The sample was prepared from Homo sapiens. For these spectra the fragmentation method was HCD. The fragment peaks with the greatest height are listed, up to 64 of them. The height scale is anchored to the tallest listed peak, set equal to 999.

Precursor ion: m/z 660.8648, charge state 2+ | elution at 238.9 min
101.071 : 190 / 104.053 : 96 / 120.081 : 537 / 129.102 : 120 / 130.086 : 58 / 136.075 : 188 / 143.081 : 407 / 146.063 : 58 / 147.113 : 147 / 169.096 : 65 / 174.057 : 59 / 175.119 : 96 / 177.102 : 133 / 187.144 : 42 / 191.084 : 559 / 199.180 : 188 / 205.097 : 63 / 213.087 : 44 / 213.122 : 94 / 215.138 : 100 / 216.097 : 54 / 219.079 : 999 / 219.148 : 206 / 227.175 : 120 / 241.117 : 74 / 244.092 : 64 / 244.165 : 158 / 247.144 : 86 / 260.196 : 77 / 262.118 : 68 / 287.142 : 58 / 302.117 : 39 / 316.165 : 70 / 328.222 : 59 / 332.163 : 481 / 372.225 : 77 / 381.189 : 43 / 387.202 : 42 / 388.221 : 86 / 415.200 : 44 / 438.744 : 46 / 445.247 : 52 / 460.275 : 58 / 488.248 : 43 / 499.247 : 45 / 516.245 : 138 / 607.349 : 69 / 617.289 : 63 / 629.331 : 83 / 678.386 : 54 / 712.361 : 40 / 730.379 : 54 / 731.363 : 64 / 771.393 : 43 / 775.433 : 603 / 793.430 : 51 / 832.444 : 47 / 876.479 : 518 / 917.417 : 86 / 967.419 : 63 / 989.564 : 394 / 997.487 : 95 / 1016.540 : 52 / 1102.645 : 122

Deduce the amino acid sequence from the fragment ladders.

Precursor m/z 660.8648 at 2+ works out to 1319.715 Da neutral mass.

y ions read from the C-terminal end; the starting point is water plus a proton (19.018):
y1 147.113: +128.095 = K
y2 260.196: +113.083 = L/I
y4 460.275: +200.079 = possibly A + E
y5 607.349: +147.074 = F
y6 678.386: +71.037 = A
y7 775.433: +97.047 = P
y8 876.479: +101.046 = T
y9 989.564: +113.085 = L/I
y10 1102.645: +113.081 = L/I
Spacing between the final y ion and MH+: 218.08 = possibly A + M(+15.99), or M + S

b series read N-terminus first; origin at a proton (1.007):
b2 219.079: +218.072 = possibly A + M(+15.99), or M + S
b3 332.163: +113.084 = L/I
b4 445.247: +113.084 = L/I

Partial sequence: <gap 218.072>LLTPAF<gap 200.079>LK. Each L may be isoleucine.

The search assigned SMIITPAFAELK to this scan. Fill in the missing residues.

Gap 218.072 -> SM (218.073)
Gap 200.079 -> AE (200.080)
Peptide mass: 1319.716 Da (calculated).

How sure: 99%
Matched peaks: M immonium at 104.053, F immonium at 120.081, y1-H2O at 129.102, y1-NH3 at 130.086, y1 at 147.113, int. PA at 169.096, int. IT-CO at 187.144, a2 at 191.084, int. II-CO at 199.180, int. IT at 215.138, b2 at 219.079, int. II at 227.175, y2 at 260.196, int. PAF at 316.165, int. IIT at 328.222, b3 at 332.163, int. PAFA at 387.202, y7 2+ at 388.221, y8 2+ at 438.744, b4 at 445.247, y4 at 460.275, int. PAFAE at 516.245, y5 at 607.349, int. PAFAEL at 629.331, y6 at 678.386, y7 at 775.433, y8 at 876.479, y9 at 989.564, y10 at 1102.645